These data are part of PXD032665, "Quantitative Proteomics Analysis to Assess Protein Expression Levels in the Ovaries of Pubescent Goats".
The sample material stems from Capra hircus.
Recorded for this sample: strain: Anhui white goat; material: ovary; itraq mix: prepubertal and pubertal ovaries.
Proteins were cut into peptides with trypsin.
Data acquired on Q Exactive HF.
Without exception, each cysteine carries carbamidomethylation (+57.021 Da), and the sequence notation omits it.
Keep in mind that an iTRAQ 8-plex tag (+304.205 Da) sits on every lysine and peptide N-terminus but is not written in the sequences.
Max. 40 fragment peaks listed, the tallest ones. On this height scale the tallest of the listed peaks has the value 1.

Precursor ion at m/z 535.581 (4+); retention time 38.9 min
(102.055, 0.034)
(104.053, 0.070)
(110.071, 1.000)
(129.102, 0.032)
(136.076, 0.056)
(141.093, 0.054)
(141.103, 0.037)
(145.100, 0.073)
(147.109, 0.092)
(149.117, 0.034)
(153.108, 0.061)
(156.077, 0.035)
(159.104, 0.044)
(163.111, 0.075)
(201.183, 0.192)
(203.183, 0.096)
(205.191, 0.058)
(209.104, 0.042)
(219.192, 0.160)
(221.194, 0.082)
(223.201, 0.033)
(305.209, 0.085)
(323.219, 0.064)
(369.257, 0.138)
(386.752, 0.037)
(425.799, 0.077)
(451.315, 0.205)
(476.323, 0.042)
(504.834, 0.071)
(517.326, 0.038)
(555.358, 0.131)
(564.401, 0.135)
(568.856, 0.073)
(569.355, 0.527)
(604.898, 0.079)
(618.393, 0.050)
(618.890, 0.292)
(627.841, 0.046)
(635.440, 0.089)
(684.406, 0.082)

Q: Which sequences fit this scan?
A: KITGEVMHALK (confidence 99%)

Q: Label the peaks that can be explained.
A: 110.071 -> immonium H | 569.355 -> b5++ | 618.890 -> b6++ | 451.315 -> y1+ | 369.257 -> b1++ | 564.401 -> y2+ | 635.440 -> y3+ | 305.209 -> whole tag | 684.406 -> b7++ | 425.799 -> b2++ | 504.834 -> b4++ | 104.053 -> immonium M | 209.104 -> int(HA) | 476.323 -> b3++ | 386.752 -> y4++ | 102.055 -> immonium E

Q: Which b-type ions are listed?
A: b1, b2, b3, b4, b5, b6 and b7.

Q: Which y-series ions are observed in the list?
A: y1, y2, y3 and y4.